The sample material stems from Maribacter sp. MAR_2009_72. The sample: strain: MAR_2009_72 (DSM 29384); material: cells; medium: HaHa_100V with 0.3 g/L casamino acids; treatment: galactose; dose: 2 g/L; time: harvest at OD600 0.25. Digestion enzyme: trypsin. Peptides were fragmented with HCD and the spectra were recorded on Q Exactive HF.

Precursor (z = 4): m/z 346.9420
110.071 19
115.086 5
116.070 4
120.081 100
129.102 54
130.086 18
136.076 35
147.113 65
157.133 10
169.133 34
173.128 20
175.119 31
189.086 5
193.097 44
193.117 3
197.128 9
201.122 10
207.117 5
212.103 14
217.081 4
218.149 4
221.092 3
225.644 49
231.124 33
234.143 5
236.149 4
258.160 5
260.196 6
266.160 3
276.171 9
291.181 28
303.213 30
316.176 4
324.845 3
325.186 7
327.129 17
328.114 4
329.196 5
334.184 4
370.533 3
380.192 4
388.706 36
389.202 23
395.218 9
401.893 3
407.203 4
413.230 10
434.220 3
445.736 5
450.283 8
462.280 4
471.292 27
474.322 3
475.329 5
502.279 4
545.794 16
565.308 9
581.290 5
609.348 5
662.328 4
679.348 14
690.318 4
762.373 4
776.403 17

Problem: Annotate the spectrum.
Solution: imm. F at 120.081 | y3++ at 225.644 | y6++ at 388.706 | y1 at 175.119 | y2 at 303.213 | imm. H at 110.071 | internal PND at 327.129 | y6 at 776.403 | y5 at 679.348 | b3 at 413.230 | b2 at 276.171 | y4 at 565.308 | b3-H2O at 395.218 | y3 at 450.283 | b3++ at 207.117 | b2-H2O at 258.160 | b5 at 609.348 | y6-NH3++ at 380.192 | y5-NH3 at 662.328 | internal HPV at 334.184 | internal KHPV at 462.280 | y8+++ at 324.845 | y9+++ at 370.533

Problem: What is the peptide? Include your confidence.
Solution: FKHPVPNDFKR - 99%

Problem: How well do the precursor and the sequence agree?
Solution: Computed m/z 346.9426, giving -1.6 ppm error.

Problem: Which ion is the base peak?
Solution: Identity of m/z 120.081: imm. F - the immonium ion of phenylalanine.